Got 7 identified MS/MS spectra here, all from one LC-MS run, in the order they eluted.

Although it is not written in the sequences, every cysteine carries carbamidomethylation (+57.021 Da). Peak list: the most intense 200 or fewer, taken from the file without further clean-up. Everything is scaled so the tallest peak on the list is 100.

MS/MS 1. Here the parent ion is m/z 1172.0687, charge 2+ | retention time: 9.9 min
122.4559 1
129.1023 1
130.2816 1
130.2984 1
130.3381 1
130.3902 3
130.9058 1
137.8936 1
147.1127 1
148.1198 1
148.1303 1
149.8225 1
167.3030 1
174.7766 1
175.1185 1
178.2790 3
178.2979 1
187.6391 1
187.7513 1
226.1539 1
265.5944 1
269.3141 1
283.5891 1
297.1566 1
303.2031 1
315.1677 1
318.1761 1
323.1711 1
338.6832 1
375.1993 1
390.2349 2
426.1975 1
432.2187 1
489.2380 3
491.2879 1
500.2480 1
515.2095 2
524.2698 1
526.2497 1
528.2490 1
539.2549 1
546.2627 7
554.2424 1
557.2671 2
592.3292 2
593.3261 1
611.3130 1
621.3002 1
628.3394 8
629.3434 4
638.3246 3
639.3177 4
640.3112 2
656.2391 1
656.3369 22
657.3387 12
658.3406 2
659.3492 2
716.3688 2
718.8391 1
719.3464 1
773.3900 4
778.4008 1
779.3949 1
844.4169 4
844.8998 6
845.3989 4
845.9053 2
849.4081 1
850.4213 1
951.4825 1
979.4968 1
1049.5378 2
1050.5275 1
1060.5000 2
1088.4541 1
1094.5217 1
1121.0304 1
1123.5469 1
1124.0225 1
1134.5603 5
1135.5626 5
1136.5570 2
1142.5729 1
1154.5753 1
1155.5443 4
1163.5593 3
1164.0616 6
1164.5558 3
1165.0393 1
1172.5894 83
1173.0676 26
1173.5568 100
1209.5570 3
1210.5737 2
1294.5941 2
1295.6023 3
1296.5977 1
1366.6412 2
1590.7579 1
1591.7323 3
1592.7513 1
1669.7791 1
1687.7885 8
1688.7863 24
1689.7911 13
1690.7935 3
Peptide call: KGEQGGVPPQACPSTAGETTSGVK [0.99]
Theoretical neutral mass: 2342.1172 Da | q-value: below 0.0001 | Order taken from the database: K1-E3, Q4-G5, P9-A11, P13-A16, G17-E18, G22-V23
Peaks accounted for: 147.11 y1, 303.20 y3, 390.23 y4, 491.29 y5, 592.33 y6, 778.40 y8, 1134.56 y12, 1294.59 y13, 1590.76 y16, 1687.79 y17, 844.42 y17^2, 315.17 b3, 500.25 b5, 557.27 b6, 656.34 b7, 1049.54 b11, 1209.56 b12, 129.10 y1-H2O, 1669.78 y17-H2O, 297.16 b3-H2O, 426.20 b4-NH3, 539.25 b6-H2O, 638.32 b7-H2O, 639.32 b7-NH3, 628.34 a7, 1163.56 p-NH3^2, 323.17 PPQ internal, 554.24 PPQAC internal, 629.34 a7+i, 657.34 b7+i, 658.34 b7+2i, 1135.56 y12+i, 1136.56 y12+2i, 1164.06 p-NH3^2+i, 1164.56 p-NH3^2+2i

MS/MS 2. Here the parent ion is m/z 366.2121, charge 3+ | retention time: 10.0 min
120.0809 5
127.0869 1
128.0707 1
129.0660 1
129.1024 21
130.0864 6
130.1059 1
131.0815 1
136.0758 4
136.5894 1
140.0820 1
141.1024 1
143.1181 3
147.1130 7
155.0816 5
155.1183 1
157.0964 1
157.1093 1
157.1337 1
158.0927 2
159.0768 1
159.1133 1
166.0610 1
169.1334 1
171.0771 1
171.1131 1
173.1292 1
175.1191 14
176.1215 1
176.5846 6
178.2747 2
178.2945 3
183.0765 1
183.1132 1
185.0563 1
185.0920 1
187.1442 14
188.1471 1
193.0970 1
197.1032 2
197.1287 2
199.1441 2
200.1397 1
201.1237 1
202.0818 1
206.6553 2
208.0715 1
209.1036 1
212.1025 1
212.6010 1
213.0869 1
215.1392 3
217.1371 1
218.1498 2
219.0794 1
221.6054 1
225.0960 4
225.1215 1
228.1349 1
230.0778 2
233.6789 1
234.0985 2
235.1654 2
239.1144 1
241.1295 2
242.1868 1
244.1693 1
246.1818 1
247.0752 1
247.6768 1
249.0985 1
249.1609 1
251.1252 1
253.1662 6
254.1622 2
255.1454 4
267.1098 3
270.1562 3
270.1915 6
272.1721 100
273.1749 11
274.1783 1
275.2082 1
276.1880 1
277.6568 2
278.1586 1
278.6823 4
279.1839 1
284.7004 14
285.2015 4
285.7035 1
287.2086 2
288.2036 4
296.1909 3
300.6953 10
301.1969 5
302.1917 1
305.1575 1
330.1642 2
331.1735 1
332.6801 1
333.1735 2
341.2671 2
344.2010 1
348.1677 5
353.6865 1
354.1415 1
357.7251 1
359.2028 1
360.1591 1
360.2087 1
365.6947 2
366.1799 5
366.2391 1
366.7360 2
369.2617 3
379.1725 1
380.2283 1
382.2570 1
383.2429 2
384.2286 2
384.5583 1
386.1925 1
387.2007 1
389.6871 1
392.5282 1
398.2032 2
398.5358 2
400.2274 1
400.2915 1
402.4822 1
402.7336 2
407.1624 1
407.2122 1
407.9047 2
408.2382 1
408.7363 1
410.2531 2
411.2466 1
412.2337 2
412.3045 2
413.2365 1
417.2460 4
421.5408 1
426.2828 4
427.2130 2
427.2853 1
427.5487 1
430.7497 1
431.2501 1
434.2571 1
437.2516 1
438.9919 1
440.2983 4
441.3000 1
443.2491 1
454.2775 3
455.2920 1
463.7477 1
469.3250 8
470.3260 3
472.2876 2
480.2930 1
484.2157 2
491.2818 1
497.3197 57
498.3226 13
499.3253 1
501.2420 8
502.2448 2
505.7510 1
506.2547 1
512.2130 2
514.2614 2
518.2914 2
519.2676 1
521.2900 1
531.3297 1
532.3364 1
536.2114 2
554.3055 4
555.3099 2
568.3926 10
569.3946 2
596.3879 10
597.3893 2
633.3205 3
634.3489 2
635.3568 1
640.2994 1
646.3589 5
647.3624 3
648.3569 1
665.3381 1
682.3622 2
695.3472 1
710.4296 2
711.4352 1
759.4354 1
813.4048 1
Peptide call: LRVAGVNDPR [0.99]
Theoretical neutral mass: 1095.6149 Da | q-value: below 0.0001 | Order taken from the database: L1-R2
Peaks accounted for: 175.12 y1, 272.17 y2, 136.59 y2^2, 387.20 y3, 501.24 y4, 251.13 y4^2, 270.19 b2, 369.26 b3, 440.30 b4, 497.32 b5, 249.16 b5^2, 596.39 b6, 710.43 b7, 157.11 y1-H2O, 158.09 y1-NH3, 254.16 y2-H2O, 255.15 y2-NH3, 484.22 y4-NH3, 640.30 y6-NH3, 253.17 b2-NH3, 127.09 b2-NH3^2, 480.29 b5-NH3, 341.27 a3, 412.30 a4, 469.33 a5, 568.39 a6, 129.07 AG internal, 129.10 GV-CO internal, 143.12 VA-CO internal, 157.10 GV internal, 171.11 VA internal, 185.09 DP-CO internal, 202.08 ND-CO internal, 213.09 DP internal, 228.13 VAG internal, 230.08 ND internal, 130.11 GV-CO internal+i, 176.12 y1+i, 273.17 y2+i, 274.18 y2+2i, 441.30 b4+i, 470.33 a5+i, 498.32 b5+i, 499.33 b5+2i, 502.24 y4+i, 569.39 a6+i, 597.39 b6+i, 711.44 b7+i

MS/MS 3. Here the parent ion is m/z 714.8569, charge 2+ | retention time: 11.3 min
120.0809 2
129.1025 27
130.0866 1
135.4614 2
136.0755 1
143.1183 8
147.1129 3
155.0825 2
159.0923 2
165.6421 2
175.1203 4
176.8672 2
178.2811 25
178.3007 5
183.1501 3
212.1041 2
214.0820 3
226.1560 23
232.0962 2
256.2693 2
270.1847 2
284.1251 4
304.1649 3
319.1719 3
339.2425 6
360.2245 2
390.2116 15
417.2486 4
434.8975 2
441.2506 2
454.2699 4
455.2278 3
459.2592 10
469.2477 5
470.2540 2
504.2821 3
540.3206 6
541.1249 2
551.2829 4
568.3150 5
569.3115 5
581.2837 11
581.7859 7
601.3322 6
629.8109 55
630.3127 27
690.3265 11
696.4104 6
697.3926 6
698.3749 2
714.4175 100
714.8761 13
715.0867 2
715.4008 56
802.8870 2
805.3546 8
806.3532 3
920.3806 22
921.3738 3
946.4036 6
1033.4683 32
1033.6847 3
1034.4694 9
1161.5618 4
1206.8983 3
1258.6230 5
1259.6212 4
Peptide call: GIPKLDDANDAGSR [0.99]
Theoretical neutral mass: 1427.7005 Da | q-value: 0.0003 | Order taken from the database: G1-I2, A8-D10, G12-S13
Peaks accounted for: 175.12 y1, 319.17 y3, 390.21 y4, 690.33 y7, 805.35 y8, 920.38 y9, 1033.47 y10, 1161.56 y11, 581.28 y11^2, 1258.62 y12, 629.81 y12^2, 143.12 a2, 226.16 PK internal, 339.24 IPK internal, 454.27 PKLD internal, 581.79 y11^2+i, 630.31 y12^2+i, 806.35 y8+i, 1034.47 y10+i, 1259.62 y12+i

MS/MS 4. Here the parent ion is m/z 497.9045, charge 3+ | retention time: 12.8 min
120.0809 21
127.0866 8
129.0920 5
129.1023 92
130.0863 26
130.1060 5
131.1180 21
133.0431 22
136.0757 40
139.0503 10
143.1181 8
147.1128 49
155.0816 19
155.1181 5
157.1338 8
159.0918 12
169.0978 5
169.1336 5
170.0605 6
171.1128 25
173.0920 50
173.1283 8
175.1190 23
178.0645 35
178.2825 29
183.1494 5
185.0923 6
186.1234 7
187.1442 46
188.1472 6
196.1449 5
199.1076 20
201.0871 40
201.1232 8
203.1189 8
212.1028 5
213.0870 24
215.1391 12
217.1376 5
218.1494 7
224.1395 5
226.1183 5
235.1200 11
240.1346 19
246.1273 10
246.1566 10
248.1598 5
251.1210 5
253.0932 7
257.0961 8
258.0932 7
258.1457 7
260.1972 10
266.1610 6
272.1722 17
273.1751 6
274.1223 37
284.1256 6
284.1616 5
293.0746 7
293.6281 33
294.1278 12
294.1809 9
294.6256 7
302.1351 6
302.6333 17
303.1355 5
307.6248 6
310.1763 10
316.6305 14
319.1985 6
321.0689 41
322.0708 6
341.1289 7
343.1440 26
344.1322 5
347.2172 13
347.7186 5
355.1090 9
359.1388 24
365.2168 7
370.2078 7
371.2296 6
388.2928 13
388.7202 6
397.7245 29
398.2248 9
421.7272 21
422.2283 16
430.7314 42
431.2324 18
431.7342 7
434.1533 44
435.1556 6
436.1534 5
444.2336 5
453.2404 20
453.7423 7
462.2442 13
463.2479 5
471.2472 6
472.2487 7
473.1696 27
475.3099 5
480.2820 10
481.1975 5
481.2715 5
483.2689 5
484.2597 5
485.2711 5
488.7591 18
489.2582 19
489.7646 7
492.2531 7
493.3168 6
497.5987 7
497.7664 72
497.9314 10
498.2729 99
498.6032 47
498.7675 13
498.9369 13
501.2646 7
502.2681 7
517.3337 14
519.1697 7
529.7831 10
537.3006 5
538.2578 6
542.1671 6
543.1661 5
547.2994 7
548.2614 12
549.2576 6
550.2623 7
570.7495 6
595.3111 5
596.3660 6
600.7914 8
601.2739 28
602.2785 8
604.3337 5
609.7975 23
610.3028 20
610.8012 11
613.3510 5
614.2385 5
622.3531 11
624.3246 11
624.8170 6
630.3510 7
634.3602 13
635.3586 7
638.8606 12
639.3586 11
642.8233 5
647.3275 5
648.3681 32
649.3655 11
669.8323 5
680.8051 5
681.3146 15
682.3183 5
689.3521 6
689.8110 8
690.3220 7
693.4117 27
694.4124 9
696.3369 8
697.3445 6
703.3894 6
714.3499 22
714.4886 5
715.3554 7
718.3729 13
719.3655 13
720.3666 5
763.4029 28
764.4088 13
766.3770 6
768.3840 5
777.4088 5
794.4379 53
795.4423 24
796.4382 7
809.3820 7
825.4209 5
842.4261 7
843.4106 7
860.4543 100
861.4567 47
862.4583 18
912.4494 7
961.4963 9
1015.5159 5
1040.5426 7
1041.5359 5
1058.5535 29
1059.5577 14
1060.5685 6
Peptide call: ICCPTPDMEKIK [0.99]
Theoretical neutral mass: 1490.6931 Da | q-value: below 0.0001 | Order taken from the database: D7-M8
Peaks accounted for: 147.11 y1, 260.20 y2, 388.29 y3, 517.33 y4, 763.40 y6, 860.45 y7, 430.73 y7^2, 961.50 y8, 1058.55 y9, 529.78 y9^2, 609.80 y10^2, 689.81 y11^2, 274.12 b2, 434.15 b3, 129.10 y1-H2O, 130.09 y1-NH3, 421.73 y7-H2O^2, 472.25 y8-H2O^2, 1040.54 y9-H2O, 600.79 y10-H2O^2, 680.81 y11-H2O^2, 614.24 b5-H2O, 246.13 a2, 341.13 CPT-H2O internal, 359.14 CPT internal, 371.23 EKI internal, 473.17 PDME internal, 502.27 MEKI internal, 519.17 CCPT internal, 714.35 PDMEKI internal, 133.04 Imm-C(cam), 130.11 y1-H2O+i, 422.23 y7-H2O^2+i, 431.23 y7^2+i, 431.73 y7^2+2i, 435.16 b3+i, 610.30 y10^2+i, 610.80 y10^2+2i, 715.36 PDMEKI internal+i, 764.41 y6+i, 861.46 y7+i, 862.46 y7+2i, 1059.56 y9+i, 1060.57 y9+2i

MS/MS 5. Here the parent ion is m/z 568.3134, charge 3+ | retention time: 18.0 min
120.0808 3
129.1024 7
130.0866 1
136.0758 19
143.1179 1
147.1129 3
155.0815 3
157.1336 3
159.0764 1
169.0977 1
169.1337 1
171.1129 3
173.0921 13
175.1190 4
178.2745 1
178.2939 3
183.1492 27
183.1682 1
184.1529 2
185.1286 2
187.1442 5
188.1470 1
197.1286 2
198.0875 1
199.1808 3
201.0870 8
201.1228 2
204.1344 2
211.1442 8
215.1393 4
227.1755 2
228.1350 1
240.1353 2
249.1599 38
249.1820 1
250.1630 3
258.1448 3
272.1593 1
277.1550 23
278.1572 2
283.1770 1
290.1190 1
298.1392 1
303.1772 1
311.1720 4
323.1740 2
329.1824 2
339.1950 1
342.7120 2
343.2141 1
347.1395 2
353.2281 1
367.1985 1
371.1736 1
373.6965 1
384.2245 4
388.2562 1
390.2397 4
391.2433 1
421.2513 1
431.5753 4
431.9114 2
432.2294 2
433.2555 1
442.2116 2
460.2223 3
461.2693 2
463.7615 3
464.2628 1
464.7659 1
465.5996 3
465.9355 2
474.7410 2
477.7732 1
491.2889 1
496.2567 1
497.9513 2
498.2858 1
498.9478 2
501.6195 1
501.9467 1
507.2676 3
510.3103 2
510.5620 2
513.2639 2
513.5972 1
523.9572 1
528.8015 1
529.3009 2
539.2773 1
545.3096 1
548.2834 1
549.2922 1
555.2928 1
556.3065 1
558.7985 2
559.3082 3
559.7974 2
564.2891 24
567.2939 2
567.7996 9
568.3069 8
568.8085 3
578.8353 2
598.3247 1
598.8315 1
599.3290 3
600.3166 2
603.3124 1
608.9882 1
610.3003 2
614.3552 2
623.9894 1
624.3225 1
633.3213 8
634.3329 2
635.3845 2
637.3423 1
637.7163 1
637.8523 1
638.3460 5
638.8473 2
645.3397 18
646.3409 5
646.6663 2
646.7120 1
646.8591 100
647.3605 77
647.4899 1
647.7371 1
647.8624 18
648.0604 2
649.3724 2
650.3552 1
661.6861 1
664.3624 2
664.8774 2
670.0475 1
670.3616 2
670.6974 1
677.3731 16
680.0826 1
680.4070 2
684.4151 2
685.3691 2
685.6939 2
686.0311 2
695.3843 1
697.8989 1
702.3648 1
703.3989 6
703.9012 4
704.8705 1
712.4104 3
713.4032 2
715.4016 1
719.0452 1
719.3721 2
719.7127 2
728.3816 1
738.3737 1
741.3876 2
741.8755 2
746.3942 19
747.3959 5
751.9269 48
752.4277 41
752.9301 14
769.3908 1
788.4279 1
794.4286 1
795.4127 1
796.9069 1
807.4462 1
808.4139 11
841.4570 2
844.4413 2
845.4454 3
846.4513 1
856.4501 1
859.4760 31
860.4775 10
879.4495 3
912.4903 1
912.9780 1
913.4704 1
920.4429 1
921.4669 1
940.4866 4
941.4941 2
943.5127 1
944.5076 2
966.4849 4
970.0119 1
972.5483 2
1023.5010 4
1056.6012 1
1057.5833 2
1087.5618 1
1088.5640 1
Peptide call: AEPIPVRPYIASAYR [0.90]
Theoretical neutral mass: 1701.9202 Da | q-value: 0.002 | Order taken from the database: A1-E2, P5-R7, P8-Y14
Peaks accounted for: 175.12 y1, 940.49 y8, 646.86 y11^2, 703.40 y12^2, 751.93 y13^2, 501.62 y13^3, 201.09 b2, 298.14 b3, 637.85 y11-H2O^2, 638.35 y11-NH3^2, 807.45 y14-H2O^2, 173.09 a2, 272.16 IAS internal, 353.23 PVR internal, 603.31 PYIASA internal, 136.08 Imm-Y, 638.85 y11-NH3^2+i, 647.36 y11^2+i, 647.86 y11^2+2i, 703.90 y12^2+i, 752.43 y13^2+i, 752.93 y13^2+2i, 941.49 y8+i
Another precursor seems to contribute: LGSAMIGGFAGR/2 at m/z 568.80, with 171.11 b2, 258.14 b3, 303.18 y3, 329.18 b4, 460.22 b5, 507.27 y5, 564.29 y6, 677.37 y7, 808.41 y8, 879.45 y9, 966.48 y10, 1023.50 y11

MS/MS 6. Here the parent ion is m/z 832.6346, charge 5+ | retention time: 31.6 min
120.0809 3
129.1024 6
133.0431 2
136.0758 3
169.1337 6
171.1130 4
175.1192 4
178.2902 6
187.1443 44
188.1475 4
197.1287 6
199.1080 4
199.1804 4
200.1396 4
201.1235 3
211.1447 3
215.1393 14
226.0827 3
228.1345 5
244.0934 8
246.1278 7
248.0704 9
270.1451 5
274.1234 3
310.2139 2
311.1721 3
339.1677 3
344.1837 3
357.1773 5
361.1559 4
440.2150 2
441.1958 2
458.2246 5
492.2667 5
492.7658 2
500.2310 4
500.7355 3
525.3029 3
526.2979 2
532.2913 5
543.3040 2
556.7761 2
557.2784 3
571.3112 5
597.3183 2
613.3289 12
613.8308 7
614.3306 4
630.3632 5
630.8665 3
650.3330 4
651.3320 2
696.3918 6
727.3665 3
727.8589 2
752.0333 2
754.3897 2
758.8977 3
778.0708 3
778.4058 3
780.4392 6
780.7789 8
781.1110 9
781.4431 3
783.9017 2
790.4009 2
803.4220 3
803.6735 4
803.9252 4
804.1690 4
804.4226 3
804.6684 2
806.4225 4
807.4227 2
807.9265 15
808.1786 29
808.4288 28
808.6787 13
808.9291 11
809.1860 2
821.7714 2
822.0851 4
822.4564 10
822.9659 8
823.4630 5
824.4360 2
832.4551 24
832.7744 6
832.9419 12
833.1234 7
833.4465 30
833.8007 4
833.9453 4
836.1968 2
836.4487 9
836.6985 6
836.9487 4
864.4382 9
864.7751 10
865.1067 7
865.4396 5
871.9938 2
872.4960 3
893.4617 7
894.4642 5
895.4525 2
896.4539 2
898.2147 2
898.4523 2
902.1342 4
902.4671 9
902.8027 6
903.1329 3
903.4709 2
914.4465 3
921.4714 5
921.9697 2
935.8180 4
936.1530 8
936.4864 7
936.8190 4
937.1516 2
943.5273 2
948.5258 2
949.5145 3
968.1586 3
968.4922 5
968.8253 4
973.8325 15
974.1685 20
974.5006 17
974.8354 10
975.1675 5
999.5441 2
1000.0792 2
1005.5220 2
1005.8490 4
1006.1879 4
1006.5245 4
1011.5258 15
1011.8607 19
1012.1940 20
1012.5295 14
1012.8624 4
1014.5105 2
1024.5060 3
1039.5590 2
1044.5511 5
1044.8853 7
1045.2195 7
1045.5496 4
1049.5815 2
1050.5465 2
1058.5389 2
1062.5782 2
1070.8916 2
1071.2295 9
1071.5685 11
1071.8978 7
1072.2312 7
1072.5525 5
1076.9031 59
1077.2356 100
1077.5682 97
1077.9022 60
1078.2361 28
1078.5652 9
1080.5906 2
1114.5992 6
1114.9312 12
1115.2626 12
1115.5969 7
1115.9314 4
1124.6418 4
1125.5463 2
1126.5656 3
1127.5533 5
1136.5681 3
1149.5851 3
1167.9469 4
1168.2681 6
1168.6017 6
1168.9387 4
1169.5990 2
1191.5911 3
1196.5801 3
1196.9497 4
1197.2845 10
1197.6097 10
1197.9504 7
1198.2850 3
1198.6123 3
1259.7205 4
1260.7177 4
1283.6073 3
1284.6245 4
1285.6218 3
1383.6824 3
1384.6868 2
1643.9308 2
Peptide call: TIENLSCLPVLNTLQMAHNRLETVADIEHLRECLR [0.90]
Theoretical neutral mass: 4158.1136 Da | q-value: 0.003 | Order taken from the database: T1-I2, Q15-M16, H18-E22, T23-D26, I27-E28, H29-L34
Peaks accounted for: 175.12 y1, 492.27 y7^2, 613.33 y9^2, 806.42 y13^2, 754.39 y18^3, 778.07 y19^3, 864.44 y21^3, 902.13 y22^3, 935.82 y23^3, 973.83 y24^3, 1011.53 y25^3, 1044.55 y26^3, 1076.90 y27^3, 1114.60 y28^3, 1167.95 y29^3, 1196.95 y30^3, 215.14 b2, 344.18 b3, 458.22 b4, 571.31 b5, 197.13 b2-H2O, 440.22 b4-H2O, 441.20 b4-NH3, 187.14 a2, 310.21 LPV internal, 339.17 IEN-H2O internal, 357.18 IEN internal, 361.16 LSC internal, 525.30 PVLNT internal, 133.04 Imm-C(cam), 188.15 a2+i, 492.77 y7^2+i, 613.83 y9^2+i, 614.33 y9^2+2i, 778.41 y19^3+i, 864.78 y21^3+i, 865.11 y21^3+2i, 865.44 y21^3+3i, 902.47 y22^3+i, 902.80 y22^3+2i, 903.13 y22^3+3i, 936.15 y23^3+i, 936.49 y23^3+2i, 936.82 y23^3+3i, 974.17 y24^3+i, 974.50 y24^3+2i, 974.84 y24^3+3i, 1011.86 y25^3+i, 1012.19 y25^3+2i, 1012.53 y25^3+3i, 1044.89 y26^3+i, 1045.22 y26^3+2i, 1045.55 y26^3+3i, 1077.24 y27^3+i, 1077.57 y27^3+2i, 1077.90 y27^3+3i, 1114.93 y28^3+i, 1115.26 y28^3+2i, 1115.60 y28^3+3i, 1197.28 y30^3+i, 1197.61 y30^3+2i, 1197.95 y30^3+3i

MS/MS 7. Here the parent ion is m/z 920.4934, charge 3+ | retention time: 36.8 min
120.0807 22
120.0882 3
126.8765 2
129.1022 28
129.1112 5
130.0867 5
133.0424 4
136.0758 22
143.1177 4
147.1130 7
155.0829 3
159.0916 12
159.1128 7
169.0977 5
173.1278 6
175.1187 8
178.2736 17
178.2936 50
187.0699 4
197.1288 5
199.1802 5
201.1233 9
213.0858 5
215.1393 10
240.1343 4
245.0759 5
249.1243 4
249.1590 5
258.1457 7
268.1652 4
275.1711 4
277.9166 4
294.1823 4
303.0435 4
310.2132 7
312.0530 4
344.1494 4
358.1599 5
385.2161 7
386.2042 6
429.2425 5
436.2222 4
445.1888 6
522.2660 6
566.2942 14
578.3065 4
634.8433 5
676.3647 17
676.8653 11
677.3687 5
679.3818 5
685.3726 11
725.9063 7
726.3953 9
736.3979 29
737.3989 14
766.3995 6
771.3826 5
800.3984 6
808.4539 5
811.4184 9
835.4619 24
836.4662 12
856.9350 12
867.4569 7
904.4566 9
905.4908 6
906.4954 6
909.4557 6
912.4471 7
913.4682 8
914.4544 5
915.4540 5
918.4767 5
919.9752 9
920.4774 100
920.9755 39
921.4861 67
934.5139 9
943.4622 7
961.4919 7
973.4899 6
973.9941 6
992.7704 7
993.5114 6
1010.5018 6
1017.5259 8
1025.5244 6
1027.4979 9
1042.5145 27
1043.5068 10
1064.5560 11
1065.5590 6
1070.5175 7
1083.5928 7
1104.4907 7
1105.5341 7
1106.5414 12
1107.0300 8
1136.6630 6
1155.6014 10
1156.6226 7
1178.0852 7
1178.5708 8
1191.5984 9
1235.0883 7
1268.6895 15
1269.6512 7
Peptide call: ASEIRQDLELLTVEDLVVGIYQQK [0.90]
Theoretical neutral mass: 2758.4753 Da | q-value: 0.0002 | Order taken from the database: A1-Q6, T12-D15, L16-V17, Y21-Q22
Peaks accounted for: 147.11 y1, 275.17 y2, 566.29 y4, 679.38 y5, 736.40 y6, 835.46 y7, 685.37 b6, 800.40 b7, 913.47 b8, 1042.51 b9, 1155.60 b10, 578.31 b10^2, 1268.69 b11, 634.84 b11^2, 856.94 b15^2, 129.10 y1-H2O, 130.09 y1-NH3, 258.15 y2-NH3, 386.20 y3-NH3, 676.36 b12-H2O^2, 725.91 b13-H2O^2, 726.40 b13-NH3^2, 358.16 DLE internal, 136.08 Imm-Y, 676.87 b12-H2O^2+i, 677.37 b12-H2O^2+2i, 737.40 y6+i, 836.47 y7+i

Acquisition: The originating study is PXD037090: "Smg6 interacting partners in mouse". The material is from Mus musculus. Experimental condition: material: chromatoid body from testis; genotype: control (Smg6 floxed, Ngn3-Cre negative); extract: DDX4 immunoprecipitation (chromatoid body isolation). Digestion of the proteins employed trypsin. Spectra were recorded on LTQ Orbitrap Elite using HCD fragmentation.